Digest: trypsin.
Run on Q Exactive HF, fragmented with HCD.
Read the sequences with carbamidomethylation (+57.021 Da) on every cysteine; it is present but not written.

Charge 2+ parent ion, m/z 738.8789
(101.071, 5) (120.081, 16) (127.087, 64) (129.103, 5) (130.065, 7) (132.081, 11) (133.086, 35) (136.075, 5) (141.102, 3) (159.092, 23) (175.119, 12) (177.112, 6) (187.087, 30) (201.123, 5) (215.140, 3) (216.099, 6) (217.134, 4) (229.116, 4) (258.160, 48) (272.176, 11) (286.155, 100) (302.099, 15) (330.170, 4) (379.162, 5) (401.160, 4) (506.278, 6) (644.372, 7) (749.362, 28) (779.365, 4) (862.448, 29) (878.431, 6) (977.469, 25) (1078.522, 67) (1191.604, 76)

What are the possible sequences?
VWLTDINESMLR (confidence 99%)

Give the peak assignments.
286.16  b2+
1191.60  y10+
1078.52  y9+
258.16  a2+
862.45  y7+
749.36  y6+
977.47  y8+
159.09  imm W
175.12  y1+
506.28  y4+
201.12  internal DI-CO
229.12  internal DI
215.14  internal LT

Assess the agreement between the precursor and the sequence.
The calculated m/z is 738.8794, so the error is -0.7 ppm.

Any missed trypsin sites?
None.

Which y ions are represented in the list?
y1, y4, y6, y7, y8, y9 and y10.